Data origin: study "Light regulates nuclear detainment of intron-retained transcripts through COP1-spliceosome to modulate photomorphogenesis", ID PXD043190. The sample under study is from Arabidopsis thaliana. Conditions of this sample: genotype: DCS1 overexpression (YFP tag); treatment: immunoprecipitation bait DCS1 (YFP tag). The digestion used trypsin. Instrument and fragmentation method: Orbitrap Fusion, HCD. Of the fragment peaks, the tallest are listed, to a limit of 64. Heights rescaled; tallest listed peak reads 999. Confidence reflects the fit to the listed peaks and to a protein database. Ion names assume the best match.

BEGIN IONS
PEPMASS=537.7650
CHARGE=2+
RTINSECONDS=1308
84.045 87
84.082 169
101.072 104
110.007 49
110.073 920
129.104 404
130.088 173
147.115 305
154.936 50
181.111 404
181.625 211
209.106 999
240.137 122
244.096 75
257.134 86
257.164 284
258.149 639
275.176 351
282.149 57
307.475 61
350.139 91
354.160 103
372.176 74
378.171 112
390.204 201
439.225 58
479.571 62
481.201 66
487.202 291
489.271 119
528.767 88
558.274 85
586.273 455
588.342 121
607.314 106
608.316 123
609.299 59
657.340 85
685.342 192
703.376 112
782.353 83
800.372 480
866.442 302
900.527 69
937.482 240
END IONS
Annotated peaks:
- 147.115: y1 +K
- 275.176: y2 +Q
- 390.204: y3 +D
- 489.271: y4 +V
- 588.342: y5 +V
- 703.376: y6 +D
- 866.442: y7 +Y
- 937.482: y8 +A
- 209.106: b2 +HA
- 372.176: b3 +Y
- 487.202: b4 +D
- 586.273: b5 +V
- 685.342: b6 +V
- 800.372: b7 +D
- 129.104: y1-H2O
- 130.088: y1-NH3
- 257.164: y2-H2O
- 258.149: y2-NH3
- 354.160: b3-H2O
- 782.353: b7-H2O
- 181.111: a2
- 558.274: a5
- 528.767: precursor-H2O 2+
- 244.096: int(DQ)
- 350.139: int(AYD)
- 378.171: int(YDV)
- 84.045: Q-NH3 immonium
- 84.082: K-NH3 immonium
- 101.072: Q immonium
- 110.073: H immonium
Call: HAYDVVDQK
Confidence: 99%
Formula: C47H71N13O16; Calculated mass: 1073.5142 Da; Bond coverage: 8 of 8; Stretches of unproven order: none